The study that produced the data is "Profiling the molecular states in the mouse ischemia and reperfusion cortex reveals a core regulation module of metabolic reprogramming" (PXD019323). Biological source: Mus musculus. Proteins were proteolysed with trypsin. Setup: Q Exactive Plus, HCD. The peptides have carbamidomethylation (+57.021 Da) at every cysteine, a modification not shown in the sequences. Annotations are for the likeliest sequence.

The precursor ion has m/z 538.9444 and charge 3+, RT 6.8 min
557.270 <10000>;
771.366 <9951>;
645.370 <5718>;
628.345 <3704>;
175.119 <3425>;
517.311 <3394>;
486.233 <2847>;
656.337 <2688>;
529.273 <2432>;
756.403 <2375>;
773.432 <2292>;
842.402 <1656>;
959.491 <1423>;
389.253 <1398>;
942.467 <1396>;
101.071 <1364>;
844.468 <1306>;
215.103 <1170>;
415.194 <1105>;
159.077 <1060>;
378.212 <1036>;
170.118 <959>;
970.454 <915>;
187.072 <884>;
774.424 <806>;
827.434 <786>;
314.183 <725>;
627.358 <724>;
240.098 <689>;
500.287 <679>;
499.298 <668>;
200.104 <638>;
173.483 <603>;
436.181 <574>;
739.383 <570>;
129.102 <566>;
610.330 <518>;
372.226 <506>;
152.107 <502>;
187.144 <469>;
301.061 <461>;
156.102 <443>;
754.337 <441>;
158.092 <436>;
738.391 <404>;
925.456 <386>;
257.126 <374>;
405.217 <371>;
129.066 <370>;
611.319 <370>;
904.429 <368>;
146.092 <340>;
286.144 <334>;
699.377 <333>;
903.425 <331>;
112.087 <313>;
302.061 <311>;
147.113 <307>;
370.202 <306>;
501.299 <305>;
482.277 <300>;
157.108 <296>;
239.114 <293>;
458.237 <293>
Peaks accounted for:
175.119	y1 +R
389.253	y2 +K[+86.0368]
517.311	y3 +Q
645.370	y4 +Q
773.432	y5 +Q
844.468	y6 +A
959.491	y7 +D
415.194	b3 +REE
486.233	b4 +A
557.270	b5 +A
656.337	b6 +V
771.366	b7 +D
842.402	b8 +A
970.454	b9 +Q
157.108	y1-H2O
158.092	y1-NH3
372.226	y2-NH3
499.298	y3-H2O
500.287	y3-NH3
627.358	y4-H2O
628.345	y4-NH3
756.403	y5-NH3
827.434	y6-NH3
942.467	y7-NH3
754.337	b7-NH3
458.237	a4
529.273	a5
159.077	int DA-CO
187.072	int DA
200.104	int AQ
215.103	int VD
257.126	int QQ
101.071	immonium Q
112.087	immonium R-NH3
Call: REEAAVDAQQQK[+86.0368]R, very likely, 90%
Monoisotopic mass: 1613.8121 Da; Mass error: -0.5 ppm; Cleavages seen: 10 of 12; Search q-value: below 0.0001; Source protein: Plectin (Plec, Q9QXS1); Protein positions: 1549-1561; Precursor neutral mass: 1613.811 Da; Residues whose order the peaks leave open: R1-E3